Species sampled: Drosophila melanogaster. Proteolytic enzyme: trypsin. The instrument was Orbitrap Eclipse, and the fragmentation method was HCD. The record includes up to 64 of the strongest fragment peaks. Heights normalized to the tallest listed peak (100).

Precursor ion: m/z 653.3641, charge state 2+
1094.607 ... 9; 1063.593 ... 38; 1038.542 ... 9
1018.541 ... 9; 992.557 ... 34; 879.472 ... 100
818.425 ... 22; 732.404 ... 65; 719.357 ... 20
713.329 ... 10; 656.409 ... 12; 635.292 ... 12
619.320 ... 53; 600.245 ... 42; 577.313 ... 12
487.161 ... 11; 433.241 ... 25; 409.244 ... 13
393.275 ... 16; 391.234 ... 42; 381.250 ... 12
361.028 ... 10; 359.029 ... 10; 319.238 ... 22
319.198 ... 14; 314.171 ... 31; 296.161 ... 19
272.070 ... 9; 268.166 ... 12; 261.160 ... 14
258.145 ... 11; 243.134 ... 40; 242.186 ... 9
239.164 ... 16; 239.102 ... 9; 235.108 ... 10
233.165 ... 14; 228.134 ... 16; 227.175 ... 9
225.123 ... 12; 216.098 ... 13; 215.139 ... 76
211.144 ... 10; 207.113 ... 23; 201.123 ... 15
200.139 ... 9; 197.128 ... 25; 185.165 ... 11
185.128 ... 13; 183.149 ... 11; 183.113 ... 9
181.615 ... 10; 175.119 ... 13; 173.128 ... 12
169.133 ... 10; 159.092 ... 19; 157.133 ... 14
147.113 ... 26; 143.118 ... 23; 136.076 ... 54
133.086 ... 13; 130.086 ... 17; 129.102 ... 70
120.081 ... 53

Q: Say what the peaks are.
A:
  120.08 imm. F
  129.10 y(1)-H2O
  130.09 y(1)-NH3
  147.11 y(1)
  157.13 int(LA-CO)
  159.09 imm. W
  185.13 int(LA)
  200.14 y(2)-H2O
  201.12 y(2)-NH3
  215.14 a(2)
  216.10 int(NT)
  225.12 b(2)-H2O
  233.17 int(LF-CO)
  243.13 b(2)
  261.16 int(LF)
  296.16 b(3)-H2O
  314.17 b(3)
  319.20 y(3)
  409.24 b(4)-H2O
  433.24 y(4)
  619.32 y(5)
  732.40 y(6)
  879.47 y(7)
  992.56 y(8)
  1063.59 y(9)

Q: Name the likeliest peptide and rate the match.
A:
#1 ELALFLWNTAK, 99%

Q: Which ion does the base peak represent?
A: At m/z 879.472 the ion is y(7), which denotes the last 7 residues (FLWNTAK), charge 1+.

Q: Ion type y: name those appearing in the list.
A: y1, y3, y4, y5, y6, y7, y8 and y9.

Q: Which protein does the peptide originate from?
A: Lethal (3) 80Fj, isoform A (l(3)80Fj, Q7PLL6), residues 1104 to 1114.

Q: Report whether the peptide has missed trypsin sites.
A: The peptide contains none.